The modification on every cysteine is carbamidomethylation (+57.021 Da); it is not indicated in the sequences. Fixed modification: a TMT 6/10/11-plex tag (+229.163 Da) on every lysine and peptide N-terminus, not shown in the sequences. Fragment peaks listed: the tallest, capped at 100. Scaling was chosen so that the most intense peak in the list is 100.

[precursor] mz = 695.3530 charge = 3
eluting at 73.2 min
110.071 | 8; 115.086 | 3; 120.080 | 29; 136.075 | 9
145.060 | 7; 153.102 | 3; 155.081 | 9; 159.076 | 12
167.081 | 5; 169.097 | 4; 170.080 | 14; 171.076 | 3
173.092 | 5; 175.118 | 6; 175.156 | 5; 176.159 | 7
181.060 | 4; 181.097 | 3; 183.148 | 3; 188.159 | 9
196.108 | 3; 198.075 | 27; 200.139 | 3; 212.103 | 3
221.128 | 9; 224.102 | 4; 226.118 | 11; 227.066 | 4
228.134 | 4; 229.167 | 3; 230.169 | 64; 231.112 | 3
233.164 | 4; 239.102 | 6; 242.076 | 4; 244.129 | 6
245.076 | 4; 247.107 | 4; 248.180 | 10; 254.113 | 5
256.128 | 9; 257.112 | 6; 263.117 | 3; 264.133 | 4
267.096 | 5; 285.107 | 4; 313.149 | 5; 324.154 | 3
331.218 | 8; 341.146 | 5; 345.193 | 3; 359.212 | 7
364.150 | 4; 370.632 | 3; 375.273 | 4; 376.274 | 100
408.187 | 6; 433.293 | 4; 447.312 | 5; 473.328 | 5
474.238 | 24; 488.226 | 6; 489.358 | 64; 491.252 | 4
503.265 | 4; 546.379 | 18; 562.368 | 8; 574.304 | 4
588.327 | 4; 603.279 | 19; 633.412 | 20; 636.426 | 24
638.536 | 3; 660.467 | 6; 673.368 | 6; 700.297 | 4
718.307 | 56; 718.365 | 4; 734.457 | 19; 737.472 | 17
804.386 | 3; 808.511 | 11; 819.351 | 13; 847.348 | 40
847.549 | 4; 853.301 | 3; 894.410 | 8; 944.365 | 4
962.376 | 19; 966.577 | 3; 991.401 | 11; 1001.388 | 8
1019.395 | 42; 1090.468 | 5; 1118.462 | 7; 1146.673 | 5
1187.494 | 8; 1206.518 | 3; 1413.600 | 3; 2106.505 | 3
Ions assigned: {"imm F": 120.080, "int AT-H2O": 155.081, "int SA": 159.076, "int AT": 173.092, "int GVS-H2O": 226.118, "int DE-H2O": 227.066, "intact tag": 230.169, "int GVS": 244.129, "int DE": 245.076, "a1": 331.218, "b1": 359.212, "y1": 376.274, "b2": 474.238, "y2": 489.358, "b3": 603.279, "y3": 636.426, "b4-H2O": 700.297, "b4": 718.307, "y4": 737.472, "y5": 808.511, "a5": 819.351, "b5": 847.348, "b6-H2O": 944.365, "b6": 962.376, "y7": 966.577, "a7": 991.401, "b7-H2O": 1001.388, "b7": 1019.395, "a8": 1090.468, "b8": 1118.462, "b9-H2O": 1187.494}
Suggested sequence: EDEDEDGVSAATFLK
Chance of being right: 0.99
Next best: none in contention
Mods: only the fixed ones
Chemical formula: C84[13C]8H144N18[15N]2O34
Precursor mass error: +0.4 ppm
Explained intensity: 61%
Bond coverage: 13 of 14
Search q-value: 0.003
Stretches of unproven order: S9-A10

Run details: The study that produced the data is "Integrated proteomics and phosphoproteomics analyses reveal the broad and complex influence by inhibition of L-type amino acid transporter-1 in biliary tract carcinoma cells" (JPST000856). The sample analysed here came from Homo sapiens. Cells treated with JPH203 for 1 day; proteins digested, TMT-labelled, phosphopeptides enriched by immobilized metal affinity chromatography (IMAC) or whole proteome analysed; fractionated; LC-MS/MS on Q Exactive with MS2-based TMT quantitation. Sample conditions: strain: KKU-213; material: biliary tract cancer cells; extract: IMAC phosphopeptide enrichment. Digestion protease: trypsin. The instrument was Q Exactive.